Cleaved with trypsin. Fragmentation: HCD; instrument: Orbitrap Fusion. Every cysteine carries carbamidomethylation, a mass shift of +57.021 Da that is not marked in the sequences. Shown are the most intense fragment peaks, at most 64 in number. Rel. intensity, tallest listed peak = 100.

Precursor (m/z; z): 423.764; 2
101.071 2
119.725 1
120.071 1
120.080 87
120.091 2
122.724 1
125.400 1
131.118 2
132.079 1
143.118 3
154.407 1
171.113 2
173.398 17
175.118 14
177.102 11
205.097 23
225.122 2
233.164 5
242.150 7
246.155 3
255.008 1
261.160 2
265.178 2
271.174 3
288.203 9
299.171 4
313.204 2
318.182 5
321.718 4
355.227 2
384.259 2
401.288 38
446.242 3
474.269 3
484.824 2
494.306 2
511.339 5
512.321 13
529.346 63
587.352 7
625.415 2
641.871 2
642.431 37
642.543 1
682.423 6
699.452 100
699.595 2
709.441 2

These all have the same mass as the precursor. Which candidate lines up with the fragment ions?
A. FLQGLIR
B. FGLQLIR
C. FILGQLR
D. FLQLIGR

Option B. Matched b and y ion counts: 6 for A, 11 for B, 4 for C and 3 for D.

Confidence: 99%
Fragment assignments: 101.071 imm. Q; 120.080 imm. F; 143.118 int(GL-CO); 171.113 int(GL); 175.118 y1; 177.102 a2; 205.097 b2; 242.150 int(LQ); 265.178 y4++; 271.174 y2-NH3; 288.203 y2; 299.171 int(GLQ); 313.204 y5-NH3++; 318.182 b3; 321.718 y5++; 384.259 y3-NH3; 401.288 y3; 446.242 b4; 511.339 y4-H2O; 512.321 y4-NH3; 529.346 y4; 642.431 y5; 682.423 y6-NH3; 699.452 y6